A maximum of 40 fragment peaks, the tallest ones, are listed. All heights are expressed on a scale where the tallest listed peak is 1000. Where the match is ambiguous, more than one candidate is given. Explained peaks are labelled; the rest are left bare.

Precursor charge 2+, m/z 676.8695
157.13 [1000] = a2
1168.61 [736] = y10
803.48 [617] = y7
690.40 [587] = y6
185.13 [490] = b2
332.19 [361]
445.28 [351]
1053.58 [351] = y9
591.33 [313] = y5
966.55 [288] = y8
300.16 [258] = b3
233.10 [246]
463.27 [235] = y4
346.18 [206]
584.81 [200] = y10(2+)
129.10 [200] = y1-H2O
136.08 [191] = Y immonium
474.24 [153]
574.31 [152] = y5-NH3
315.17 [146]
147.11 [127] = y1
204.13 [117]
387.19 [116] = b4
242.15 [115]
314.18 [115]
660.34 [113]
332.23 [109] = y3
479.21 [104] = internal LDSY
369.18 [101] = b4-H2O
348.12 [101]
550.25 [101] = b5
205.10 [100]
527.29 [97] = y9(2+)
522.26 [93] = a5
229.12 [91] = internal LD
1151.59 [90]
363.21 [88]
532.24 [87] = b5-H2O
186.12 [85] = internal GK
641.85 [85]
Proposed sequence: ALDSYLVQMGKK (confidence 0.98)
Mods: none
Chemical formula: C60H101N15O18S
Matched intensity: 74%
Bond coverage: 9 of 11
Protein match: A-type ATP synthase subunit C (atpC, Q6LYE9)
Position in protein: 332-343
Stretches of unproven order: A1-L2, G10-K11

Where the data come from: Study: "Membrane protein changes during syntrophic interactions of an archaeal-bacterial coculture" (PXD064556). The study covers Nitratidesulfovibrio vulgaris str. Hildenborough and Methanococcus maripaludis S2. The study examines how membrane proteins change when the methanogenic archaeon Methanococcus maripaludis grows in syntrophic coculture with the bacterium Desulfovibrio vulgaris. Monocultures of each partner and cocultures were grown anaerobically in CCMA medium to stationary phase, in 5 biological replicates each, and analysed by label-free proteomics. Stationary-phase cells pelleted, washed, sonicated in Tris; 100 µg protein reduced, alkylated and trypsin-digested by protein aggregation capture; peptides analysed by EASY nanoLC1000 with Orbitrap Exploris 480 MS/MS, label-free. Conditions of this sample: treatment: monoculture; material: whole cells; medium: CCMA medium, anaerobic, 37 °C; time: stationary phase. The digest was prepared with trypsin. Instrument: Orbitrap Exploris 480; fragmentation: HCD.